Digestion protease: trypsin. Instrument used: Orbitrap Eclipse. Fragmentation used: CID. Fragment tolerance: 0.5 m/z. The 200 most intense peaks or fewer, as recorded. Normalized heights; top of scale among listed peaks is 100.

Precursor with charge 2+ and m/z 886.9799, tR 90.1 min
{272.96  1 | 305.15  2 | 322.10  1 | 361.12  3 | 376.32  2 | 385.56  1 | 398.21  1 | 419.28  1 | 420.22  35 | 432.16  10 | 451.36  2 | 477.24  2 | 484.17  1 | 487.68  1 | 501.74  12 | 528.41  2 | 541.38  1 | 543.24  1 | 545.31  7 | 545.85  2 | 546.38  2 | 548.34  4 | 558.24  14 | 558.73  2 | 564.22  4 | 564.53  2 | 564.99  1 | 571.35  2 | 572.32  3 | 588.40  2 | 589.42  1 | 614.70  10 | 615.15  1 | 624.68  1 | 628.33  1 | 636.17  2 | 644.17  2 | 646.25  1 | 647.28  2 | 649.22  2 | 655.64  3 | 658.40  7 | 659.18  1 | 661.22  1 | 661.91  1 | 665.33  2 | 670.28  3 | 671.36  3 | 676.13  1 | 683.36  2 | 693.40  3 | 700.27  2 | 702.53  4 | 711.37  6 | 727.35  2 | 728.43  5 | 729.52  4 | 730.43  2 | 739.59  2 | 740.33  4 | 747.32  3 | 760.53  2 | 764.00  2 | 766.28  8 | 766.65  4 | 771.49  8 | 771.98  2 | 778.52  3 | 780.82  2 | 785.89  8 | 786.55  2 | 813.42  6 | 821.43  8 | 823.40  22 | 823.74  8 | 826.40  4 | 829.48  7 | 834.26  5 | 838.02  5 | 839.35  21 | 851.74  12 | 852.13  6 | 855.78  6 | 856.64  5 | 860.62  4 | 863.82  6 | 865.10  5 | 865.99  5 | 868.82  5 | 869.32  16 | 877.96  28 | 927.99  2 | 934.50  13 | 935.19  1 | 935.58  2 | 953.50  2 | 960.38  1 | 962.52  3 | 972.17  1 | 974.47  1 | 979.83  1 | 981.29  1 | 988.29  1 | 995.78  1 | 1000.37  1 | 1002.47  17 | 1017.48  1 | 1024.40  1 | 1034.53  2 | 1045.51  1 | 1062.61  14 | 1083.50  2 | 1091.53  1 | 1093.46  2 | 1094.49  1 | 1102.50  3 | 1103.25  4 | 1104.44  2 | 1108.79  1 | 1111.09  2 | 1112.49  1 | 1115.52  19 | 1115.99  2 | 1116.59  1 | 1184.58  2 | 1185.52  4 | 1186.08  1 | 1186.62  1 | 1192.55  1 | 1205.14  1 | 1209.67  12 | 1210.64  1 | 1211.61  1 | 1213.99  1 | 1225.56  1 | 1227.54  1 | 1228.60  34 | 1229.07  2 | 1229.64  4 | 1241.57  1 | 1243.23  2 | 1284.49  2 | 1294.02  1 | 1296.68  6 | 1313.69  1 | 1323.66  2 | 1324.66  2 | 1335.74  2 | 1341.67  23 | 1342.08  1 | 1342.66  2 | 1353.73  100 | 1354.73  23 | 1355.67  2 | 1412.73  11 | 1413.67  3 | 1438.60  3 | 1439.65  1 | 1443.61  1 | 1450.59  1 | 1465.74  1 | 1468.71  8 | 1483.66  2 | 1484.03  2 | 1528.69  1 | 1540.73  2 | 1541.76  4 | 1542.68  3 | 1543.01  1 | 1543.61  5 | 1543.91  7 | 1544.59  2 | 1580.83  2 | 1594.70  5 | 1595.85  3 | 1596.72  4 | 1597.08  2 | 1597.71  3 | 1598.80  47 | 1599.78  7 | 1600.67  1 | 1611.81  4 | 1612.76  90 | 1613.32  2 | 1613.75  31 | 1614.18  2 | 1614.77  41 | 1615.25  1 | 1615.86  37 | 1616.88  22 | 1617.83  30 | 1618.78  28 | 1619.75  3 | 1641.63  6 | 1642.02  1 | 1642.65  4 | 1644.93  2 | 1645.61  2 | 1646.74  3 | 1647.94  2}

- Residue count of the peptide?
  Residue count: 13.

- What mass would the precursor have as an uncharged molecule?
  Result 1771.945 Da; calc: (m/z − 1.00728) × 2.

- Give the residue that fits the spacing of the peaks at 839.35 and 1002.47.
  The spacing comes out at 163.12. That corresponds to tyrosine (Y), residue mass 163.06.

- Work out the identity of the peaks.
  y3 (361.12); b1 (420.22); y4 (432.16); y5 (545.31); b3 (564.22); y6 (658.40); b4-H2O (693.40); b4 (711.37); y7 (771.49); b5-H2O (821.43); b5 (839.35); parent-H2O++ (877.96); y8 (934.50); b6 (1002.47); y9 (1062.61); b7 (1115.52); y10 (1209.67); b8 (1228.60); y11 (1296.68); b9 (1341.67); y12 (1353.73); y12 13C (1354.73); b10 (1412.73); b10 13C (1413.67); b12 (1598.80); b12 13C (1599.78)

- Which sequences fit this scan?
  #1 (+304.21)-DGSFQYLLIAADR, very high